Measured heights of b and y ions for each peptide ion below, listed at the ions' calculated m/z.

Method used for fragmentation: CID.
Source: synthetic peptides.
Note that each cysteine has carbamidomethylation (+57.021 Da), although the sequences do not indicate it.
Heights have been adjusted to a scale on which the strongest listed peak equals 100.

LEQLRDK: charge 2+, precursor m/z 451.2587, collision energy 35
147.1128	14	y1
243.1339	35	b2
262.1397	7	y2
320.6925	19	b5^2
330.1954	34	y5^2
371.1925	12	b3
378.2060	4	b6^2
394.7167	33	y6^2
418.2408	22	y3
484.2766	1	b4
531.3250	37	y4
640.3777	13	b5
659.3835	100	y5
755.4046	48	b6
788.4261	14	y6

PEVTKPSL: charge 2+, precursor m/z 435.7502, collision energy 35
132.1019	5	y1
219.1339	3	y2
227.1026	61	b2
316.1867	25	y3
326.1711	20	b3
370.2029	24	b7^2
427.2187	36	b4
444.2816	7	y4
545.3293	35	y5
555.3137	7	b5
644.3978	100	y6
652.3665	1	b6
739.3985	15	b7
773.4404	22	y7

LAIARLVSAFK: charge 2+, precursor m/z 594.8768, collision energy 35
185.1284	3	b2
276.1630	6	y5^2
294.1812	23	y2
298.2125	3	b3
365.2183	10	y3
412.7713	2	b8^2
446.2742	5	y8^2
448.2898	3	b9^2
452.2504	39	y4
502.8162	38	y9^2
521.8240	3	b10^2
525.3508	10	b5
538.3348	25	y10^2
551.3188	7	y5
638.4348	9	b6
664.4028	8	y6
737.5032	57	b7
820.5040	6	y7
824.5353	18	b8
891.5411	16	y8
895.5724	100	b9
1004.6251	13	y9
1042.6407	95	b10
1075.6622	2	y10

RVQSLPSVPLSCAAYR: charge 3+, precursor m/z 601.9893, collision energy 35
338.1823	14	y2
341.2057	1	b6^2
364.1632	2	y6^2
384.2354	3	b3
384.7218	2	b7^2
409.2194	4	y3
420.7053	4	y7^2
434.2560	10	b8^2
469.2317	100	y8^2
471.2674	2	b4
480.2565	5	y4
482.7823	11	b9^2
518.7659	4	y9^2
539.3244	8	b10^2
582.8404	18	b11^2
584.3515	25	b5
610.8082	6	y11^2
640.2872	10	y5
662.8557	2	b12^2
698.3743	7	b13^2
727.3192	14	y6
733.8928	25	b14^2
768.4363	4	b7
815.4245	8	b15^2
840.4033	3	y7
867.5047	62	b8
937.4560	46	y8

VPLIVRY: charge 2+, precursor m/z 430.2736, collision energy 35
182.0812	5	y1
197.1284	6	b2
310.2125	3	b3
332.2130	2	y5^2
338.1823	2	y2
339.7367	5	b6^2
380.7394	100	y6^2
423.2966	2	b4
437.2507	11	y3
550.3348	13	y4
663.4188	19	y5
678.4661	1	b6
760.4716	6	y6

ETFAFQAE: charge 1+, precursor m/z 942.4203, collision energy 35
347.1561	20	y3
378.1660	3	b3
449.2031	12	b4
494.2245	29	y4
565.2617	20	y5
596.2715	26	b5
712.3301	20	y6
724.3301	70	b6
795.3672	100	b7